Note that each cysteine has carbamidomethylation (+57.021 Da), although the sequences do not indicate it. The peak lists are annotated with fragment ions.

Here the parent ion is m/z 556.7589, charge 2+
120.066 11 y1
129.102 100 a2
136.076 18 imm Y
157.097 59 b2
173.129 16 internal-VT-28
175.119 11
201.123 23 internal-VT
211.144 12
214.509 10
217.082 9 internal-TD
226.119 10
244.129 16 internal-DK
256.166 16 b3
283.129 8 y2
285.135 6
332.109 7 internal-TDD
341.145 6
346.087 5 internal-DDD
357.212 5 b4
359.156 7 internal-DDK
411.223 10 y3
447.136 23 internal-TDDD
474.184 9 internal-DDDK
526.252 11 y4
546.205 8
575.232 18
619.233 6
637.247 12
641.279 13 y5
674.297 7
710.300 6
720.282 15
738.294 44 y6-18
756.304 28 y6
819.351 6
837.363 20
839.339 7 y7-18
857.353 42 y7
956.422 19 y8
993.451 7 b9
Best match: GVVTDDDKYT, 99%
Monoisotopic mass: 1111.5033 Da; Precursor mass error: -0.1 ppm; Explained intensity: 77%; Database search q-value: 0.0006; Order not fixed by the main ion series: G1-V2

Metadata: The sample is from Stylophora pistillata. Experimental condition: material: skeleton (cleaned skeletal powder); treatment: BS3 cross-linking; extract: EDTA-soluble skeletal organic matrix. Proteins were subjected to digestion with trypsin. The spectra were recorded on Q Exactive HF.